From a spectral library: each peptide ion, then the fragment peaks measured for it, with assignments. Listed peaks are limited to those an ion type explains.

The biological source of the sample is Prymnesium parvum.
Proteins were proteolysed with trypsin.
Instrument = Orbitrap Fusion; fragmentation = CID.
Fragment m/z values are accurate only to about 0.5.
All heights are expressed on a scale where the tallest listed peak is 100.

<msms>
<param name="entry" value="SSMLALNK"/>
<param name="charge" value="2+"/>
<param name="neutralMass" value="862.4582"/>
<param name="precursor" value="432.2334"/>
<m_z>129.06 147.12 157.13 175.15 243.13 244.15 261.17 288.12 306.11 345.20 357.23 374.24 391.27 419.23 445.32 490.30 558.43 603.30 689.52</m_z>
<abundance>20.2 39.3 5.4 100.0 9.8 23.7 39.6 51.9 25.8 9.8 17.4 49.2 12.1 62.1 87.1 35.6 64.7 11.3 48.5</abundance>
<ion>"y_1-H2O" "y_1 or a_2" "b_2-H2O" "b_2" "y_2-H2O" "y_2-NH3" "y_2" "b_3-H2O" "b_3" "y_6 2+" "y_3-NH3" "y_3" "a_4" "b_4" "y_4" "b_5" "y_5" "b_6" "y_6"</ion>
</msms>
Match probability: 99%

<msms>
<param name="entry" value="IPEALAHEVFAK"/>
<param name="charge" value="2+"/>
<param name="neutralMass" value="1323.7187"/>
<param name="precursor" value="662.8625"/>
<m_z>365.22 383.27 411.33 464.23 496.40 524.37 557.86 567.41 593.28 595.42 606.30 654.28 730.40 731.48 732.40 801.47 802.38 861.48 914.53 960.54 961.49 985.50 986.62 1107.58 1114.64 1115.67 1178.62 1179.63</m_z>
<abundance>9.8 6.3 17.5 11.2 9.8 11.7 9.0 4.6 8.0 6.2 100.0 46.7 23.9 4.6 7.8 33.3 15.4 8.2 17.5 13.4 4.8 10.3 8.1 9.9 16.0 7.3 11.4 9.7</abundance>
<ion>"y_3" "a_4" "b_4" "y_4" "a_5" "b_5" "y_10 2+" "a_6" "y_5" "b_6" "y_11 2+" "precursor-H2O 2+" "y_6" "y_6 iso1" "b_7" "y_7" "y_7 iso1" "b_8" "y_8" "b_9" "b_9 iso1" "y_9" "y_9 iso1" "b_10" "y_10" "y_10 iso1" "b_11" "b_11 iso1"</ion>
</msms>
Match probability: 99%

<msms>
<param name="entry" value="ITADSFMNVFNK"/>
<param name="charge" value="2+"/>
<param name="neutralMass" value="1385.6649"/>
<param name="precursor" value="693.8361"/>
<m_z>215.10 408.29 507.24 607.34 617.36 621.35 635.29 684.76 752.38 766.32 899.43 961.47 979.55 986.40 1101.48 1126.58 1172.51</m_z>
<abundance>11.2 54.5 27.3 12.2 12.1 35.0 20.4 100.0 42.2 19.0 26.2 14.1 26.4 36.6 41.4 10.9 75.6</abundance>
<ion>"b_2" "y_3" "y_4" "a_6" "b_6-H2O" "y_5" "b_6" "precursor-H2O 2+" "y_6" "b_7" "y_7" "b_9-H2O" "b_9" "y_8" "y_9" "b_10" "y_10"</ion>
</msms>
Match probability: 99%

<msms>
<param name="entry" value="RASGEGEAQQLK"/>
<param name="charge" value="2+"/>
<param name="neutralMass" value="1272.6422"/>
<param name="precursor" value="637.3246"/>
<m_z>200.10 260.20 370.19 388.17 473.17 498.26 501.37 558.33 564.32 587.38 628.76 687.26 688.21 758.37 759.30 773.53 886.50 887.31 986.49 997.50 1014.52 1015.43 1100.52 1110.48 1117.67 1127.58 1128.61</m_z>
<abundance>7.0 23.9 10.5 11.6 7.5 7.0 15.3 13.1 14.8 47.9 82.2 100.0 27.3 46.2 16.3 9.5 62.5 20.2 11.2 8.6 68.6 43.5 9.7 7.1 6.5 51.5 37.8</abundance>
<ion>"a_2" "y_2" "y_3-H2O" "y_3" "a_5" "y_4-H2O" "b_5" "b_6" "b_11 2+" "y_5" "precursor-H2O 2+" "b_7" "b_7 iso1" "b_8" "b_8 iso1" "y_7" "b_9" "b_9 iso1" "a_10" "b_10-NH3" "b_10" "b_10 iso1" "y_11-NH3" "b_11-NH3" "y_11" "b_11" "b_11 iso1"</ion>
</msms>
Match probability: 99%

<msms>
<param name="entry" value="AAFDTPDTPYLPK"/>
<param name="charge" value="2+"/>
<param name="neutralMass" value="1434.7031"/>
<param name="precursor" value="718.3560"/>
<m_z>226.09 244.23 405.10 488.26 506.20 617.41 647.24 700.35 709.35 819.40 898.42 930.54 1031.49 1079.64 1146.58 1174.64 1192.57</m_z>
<abundance>4.8 27.0 6.0 17.6 45.6 20.2 22.2 17.3 68.1 9.2 5.4 100.0 12.1 6.8 16.2 7.1 47.7</abundance>
<ion>"y_2-H2O" "y_2" "b_4" "b_5-H2O" "b_5" "y_5" "y_11 2+" "b_7-H2O" "precursor-H2O 2+" "b_8" "b_9-H2O" "y_8" "y_9" "b_10" "y_10" "b_11-H2O" "b_11"</ion>
</msms>
Match probability: 99%

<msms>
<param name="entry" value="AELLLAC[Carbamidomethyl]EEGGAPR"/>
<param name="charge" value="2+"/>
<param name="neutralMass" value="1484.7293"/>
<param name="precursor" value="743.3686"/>
<m_z>272.17 314.07 343.31 400.25 427.26 457.27 512.33 540.34 611.41 612.45 698.42 715.39 734.35 771.43 875.44 876.49 946.44 947.37 1029.58 1059.52 1060.59 1143.53 1214.56 1215.65</m_z>
<abundance>48.1 10.8 13.5 16.3 18.8 21.1 12.4 30.3 38.1 14.3 9.9 11.3 100.0 18.4 43.0 11.3 51.4 20.0 15.2 30.3 11.6 12.0 53.4 25.2</abundance>
<ion>"y_2" "b_3" "y_3" "y_4" "b_4" "y_5" "a_5" "b_5" "b_6" "b_6 iso1" "y_7-NH3" "y_7" "precursor-H2O 2+" "b_7" "y_8" "y_8 iso1" "y_9" "y_9 iso1" "b_9" "y_10" "y_10 iso1" "b_11" "b_12" "b_12 iso1"</ion>
</msms>
Match probability: 99%